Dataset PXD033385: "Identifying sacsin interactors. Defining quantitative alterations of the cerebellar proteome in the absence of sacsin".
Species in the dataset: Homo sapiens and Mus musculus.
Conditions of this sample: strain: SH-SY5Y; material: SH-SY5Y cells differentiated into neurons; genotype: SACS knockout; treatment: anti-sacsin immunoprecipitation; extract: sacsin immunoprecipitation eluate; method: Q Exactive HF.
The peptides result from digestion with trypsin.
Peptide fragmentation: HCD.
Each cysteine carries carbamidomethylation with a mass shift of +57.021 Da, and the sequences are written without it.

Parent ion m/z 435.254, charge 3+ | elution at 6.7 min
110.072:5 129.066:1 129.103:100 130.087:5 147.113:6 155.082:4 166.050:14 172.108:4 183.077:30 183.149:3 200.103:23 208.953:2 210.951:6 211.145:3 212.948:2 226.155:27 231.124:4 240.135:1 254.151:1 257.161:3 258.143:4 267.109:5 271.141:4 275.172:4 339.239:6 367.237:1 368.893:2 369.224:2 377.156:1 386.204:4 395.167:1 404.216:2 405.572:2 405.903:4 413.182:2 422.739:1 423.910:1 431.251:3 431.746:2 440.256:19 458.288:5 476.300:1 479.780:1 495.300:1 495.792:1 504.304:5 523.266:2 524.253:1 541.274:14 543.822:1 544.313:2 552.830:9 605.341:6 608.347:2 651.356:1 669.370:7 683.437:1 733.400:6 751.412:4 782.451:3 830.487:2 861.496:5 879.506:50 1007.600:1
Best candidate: AQPKPLKHEQK
Reliability: firm
Modifications: none
Chemical formula: C58H98N18O16
Share of listed intensity explained: 86%
Backbone bonds with an ion: 9 of 10
Identified fragments:
m/z 110.07: imm(H)
m/z 129.10: y1-H2O
m/z 130.09: y1-NH3
m/z 147.11: y1
m/z 172.11: a2
m/z 183.08: b2-NH3
m/z 183.15: int(PL-CO)
m/z 200.10: b2
m/z 211.15: int(PL)
m/z 226.16: int(PK)
m/z 257.16: y2-H2O
m/z 258.14: y2-NH3
m/z 267.11: int(HE)
m/z 271.14: y4^2
m/z 275.17: y2
m/z 339.24: int(KPL)
m/z 368.89: y9^3
m/z 369.22: y9^3 isotope
m/z 377.16: int(HEQ-H2O)
m/z 386.20: y3-H2O
m/z 395.17: int(HEQ)
m/z 404.22: y3
m/z 431.25: y7-H2O^2
m/z 431.75: y7-NH3^2
m/z 440.26: y7^2
m/z 476.30: int(PLKH)
m/z 495.30: y8-H2O^2
m/z 495.79: y8-NH3^2
m/z 504.30: y8^2
m/z 523.27: y4-H2O
m/z 541.27: y4
m/z 543.82: y9-H2O^2
m/z 544.31: y9-NH3^2
m/z 552.83: y9^2
m/z 605.34: int(PLKHE)
m/z 608.35: y10-NH3^2
m/z 651.36: y5-H2O
m/z 669.37: y5
m/z 733.40: int(PLKHEQ)
m/z 782.45: y6
m/z 861.50: y7-H2O
m/z 879.51: y7
m/z 1007.60: y8